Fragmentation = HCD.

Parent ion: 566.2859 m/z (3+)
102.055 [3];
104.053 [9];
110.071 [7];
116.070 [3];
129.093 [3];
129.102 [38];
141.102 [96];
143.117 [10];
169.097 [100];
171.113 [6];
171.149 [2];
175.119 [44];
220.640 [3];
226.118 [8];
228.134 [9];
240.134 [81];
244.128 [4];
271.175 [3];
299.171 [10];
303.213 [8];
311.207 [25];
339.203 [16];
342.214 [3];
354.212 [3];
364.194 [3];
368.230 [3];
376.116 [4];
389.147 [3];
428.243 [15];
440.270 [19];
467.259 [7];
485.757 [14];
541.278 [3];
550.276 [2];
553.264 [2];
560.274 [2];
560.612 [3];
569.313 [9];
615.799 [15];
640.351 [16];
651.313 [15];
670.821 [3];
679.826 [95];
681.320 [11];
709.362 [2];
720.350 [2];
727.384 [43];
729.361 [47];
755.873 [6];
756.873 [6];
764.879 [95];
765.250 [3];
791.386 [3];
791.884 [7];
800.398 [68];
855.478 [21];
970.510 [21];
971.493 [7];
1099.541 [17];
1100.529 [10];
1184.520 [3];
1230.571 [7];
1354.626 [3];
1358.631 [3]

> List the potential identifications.
PAAVGAMEDKSAEHKR
How sure: 0.99

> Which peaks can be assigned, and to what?
- imm E, 102.055
- imm M, 104.053
- imm H, 110.071
- a2, 141.102
- int AV-CO, 143.117
- b2, 169.097
- int AV, 171.113
- y1, 175.119
- y3^2, 220.640
- int AVG, 228.134
- b3, 240.134
- int DK, 244.128
- int AAVG, 299.171
- y2, 303.213
- a4, 311.207
- b4, 339.203
- y6^2, 364.194
- int MED, 376.116
- int GAME, 389.147
- y7^2, 428.243
- y3, 440.270
- b6, 467.259
- y8^2, 485.757
- y9-H2O^2, 541.278
- y9^2, 550.276
- precursor-NH3^3, 560.612
- y4, 569.313
- y10^2, 615.799
- y5, 640.351
- y11^2, 651.313
- y12-H2O^2, 670.821
- y12^2, 679.826
- y13-H2O^2, 720.350
- y6, 727.384
- y13^2, 729.361
- y14-H2O^2, 755.873
- y14^2, 764.879
- y15-H2O^2, 791.386
- y15-NH3^2, 791.884
- y15^2, 800.398
- y7, 855.478
- y8, 970.510
- y9, 1099.541

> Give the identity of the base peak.
The ion b2 accounts for m/z 169.097: the first 2 residues (PA), charge 1+.

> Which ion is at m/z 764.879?
The ion at m/z 764.879 is y14^2, corresponding to the last 14 residues (AVGAMEDKSAEHKR), charge 2+.